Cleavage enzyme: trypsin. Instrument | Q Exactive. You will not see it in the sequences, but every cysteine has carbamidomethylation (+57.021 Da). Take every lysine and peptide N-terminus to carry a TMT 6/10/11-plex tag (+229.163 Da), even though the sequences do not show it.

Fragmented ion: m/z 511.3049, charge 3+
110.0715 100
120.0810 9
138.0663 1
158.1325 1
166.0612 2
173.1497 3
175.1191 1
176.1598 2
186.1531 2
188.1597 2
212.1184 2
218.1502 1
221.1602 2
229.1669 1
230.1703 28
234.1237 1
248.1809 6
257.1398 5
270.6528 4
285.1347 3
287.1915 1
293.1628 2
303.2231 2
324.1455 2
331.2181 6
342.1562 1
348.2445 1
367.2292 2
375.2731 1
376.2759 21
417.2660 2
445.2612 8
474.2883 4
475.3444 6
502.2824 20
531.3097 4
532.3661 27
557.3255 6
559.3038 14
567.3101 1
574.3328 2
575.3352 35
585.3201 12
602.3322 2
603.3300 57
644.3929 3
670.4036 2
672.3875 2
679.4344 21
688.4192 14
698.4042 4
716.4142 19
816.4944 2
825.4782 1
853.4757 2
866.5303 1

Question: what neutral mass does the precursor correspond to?
Neutral mass: 1530.893 Da; formula: (m/z − 1.00728) × 3.

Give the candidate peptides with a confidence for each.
{"TNGTIHFGVK": "confident, 99%"}

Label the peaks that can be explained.
- 110.07: Imm-H
- 603.33: b4
- 575.34: a4
- 230.17: tag ion
- 532.37: y3
- 679.43: y4
- 376.28: y1
- 502.28: b3
- 716.41: b5
- 688.42: a5
- 585.32: b4-18
- 120.08: Imm-F
- 445.26: b2
- 331.22: b1
- 475.34: y2
- 257.14: int(HF-28)
- 474.29: a3
- 698.40: b5-18
- 285.13: int(HF)
- 303.22: a1
- 853.48: b6
- 816.49: y5
- 417.27: a2
- 342.16: int(HFG)
- 825.48: a6

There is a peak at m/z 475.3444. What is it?
Peak m/z 475.3444 -> y2: the last 2 residues (VK), charge 1+.

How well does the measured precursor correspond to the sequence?
Against the calculated m/z of 511.3047, the error is +0.3 ppm.

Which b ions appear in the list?
b1, b2, b3, b4, b5 and b6.